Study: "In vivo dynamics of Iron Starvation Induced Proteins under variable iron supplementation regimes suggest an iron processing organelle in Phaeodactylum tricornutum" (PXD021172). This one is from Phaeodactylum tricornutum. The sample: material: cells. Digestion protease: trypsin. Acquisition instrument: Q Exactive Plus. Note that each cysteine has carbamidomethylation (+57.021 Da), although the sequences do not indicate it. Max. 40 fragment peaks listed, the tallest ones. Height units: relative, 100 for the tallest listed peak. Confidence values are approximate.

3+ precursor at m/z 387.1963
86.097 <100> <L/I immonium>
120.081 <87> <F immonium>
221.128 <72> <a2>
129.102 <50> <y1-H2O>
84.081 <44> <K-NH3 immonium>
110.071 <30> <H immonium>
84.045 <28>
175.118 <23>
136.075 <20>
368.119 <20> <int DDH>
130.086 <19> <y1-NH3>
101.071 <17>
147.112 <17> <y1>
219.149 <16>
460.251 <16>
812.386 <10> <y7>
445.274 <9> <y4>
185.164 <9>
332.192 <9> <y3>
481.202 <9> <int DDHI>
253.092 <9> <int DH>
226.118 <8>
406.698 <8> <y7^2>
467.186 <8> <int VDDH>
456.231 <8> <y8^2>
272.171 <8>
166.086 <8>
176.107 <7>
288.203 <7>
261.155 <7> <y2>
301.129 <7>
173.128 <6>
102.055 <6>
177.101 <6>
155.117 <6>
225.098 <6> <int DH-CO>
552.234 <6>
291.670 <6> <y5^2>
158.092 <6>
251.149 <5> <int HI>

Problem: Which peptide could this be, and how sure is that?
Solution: TFVDDHIANK, probability 0.99

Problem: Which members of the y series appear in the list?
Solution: y1, y2, y3, y4, y5, y7 and y8.

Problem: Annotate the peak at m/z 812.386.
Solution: The peak at m/z 812.386 belongs to y7, i.e. the last 7 residues (DDHIANK), charge 1+.